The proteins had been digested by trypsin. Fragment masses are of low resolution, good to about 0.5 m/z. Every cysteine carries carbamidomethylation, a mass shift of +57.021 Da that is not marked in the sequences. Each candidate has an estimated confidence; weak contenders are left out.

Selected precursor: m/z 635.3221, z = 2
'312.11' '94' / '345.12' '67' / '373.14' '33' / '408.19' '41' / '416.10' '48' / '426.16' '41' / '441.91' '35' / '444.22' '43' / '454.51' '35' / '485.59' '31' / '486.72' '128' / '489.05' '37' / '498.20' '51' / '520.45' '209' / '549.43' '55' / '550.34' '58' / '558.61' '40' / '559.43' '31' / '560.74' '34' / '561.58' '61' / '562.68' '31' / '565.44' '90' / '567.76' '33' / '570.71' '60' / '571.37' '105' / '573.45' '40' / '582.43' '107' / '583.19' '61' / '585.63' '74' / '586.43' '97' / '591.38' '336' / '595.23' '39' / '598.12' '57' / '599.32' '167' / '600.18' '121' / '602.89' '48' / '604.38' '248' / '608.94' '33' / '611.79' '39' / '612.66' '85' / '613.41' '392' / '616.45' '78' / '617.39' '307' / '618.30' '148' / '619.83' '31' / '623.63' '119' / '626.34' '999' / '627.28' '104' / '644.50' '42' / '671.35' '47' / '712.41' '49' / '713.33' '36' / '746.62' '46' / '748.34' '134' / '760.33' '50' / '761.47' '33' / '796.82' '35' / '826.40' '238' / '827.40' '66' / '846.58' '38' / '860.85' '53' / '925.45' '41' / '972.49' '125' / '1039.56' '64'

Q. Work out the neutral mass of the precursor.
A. A neutral mass of 1268.630 Da follows from (m/z − 1.00728) × 2.

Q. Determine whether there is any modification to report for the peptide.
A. None.

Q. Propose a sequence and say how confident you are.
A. {"VMNVNLTADHR": "99%"}

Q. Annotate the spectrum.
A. 312.11 y2+, 345.12 b3+, 426.16 b4-H2O+, 444.22 b4+, 498.20 y4+, 520.45 y9++, 599.32 y5+, 626.34 parent-H2O++, 671.35 b6+, 712.41 y6+, 826.40 y7+, 827.40 y7+ M+1, 925.45 y8+, 1039.56 y9+

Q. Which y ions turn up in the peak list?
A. y2, y4, y5, y6, y7, y8 and y9.

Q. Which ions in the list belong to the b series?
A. b3, b4 and b6.

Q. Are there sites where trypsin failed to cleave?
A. It has none.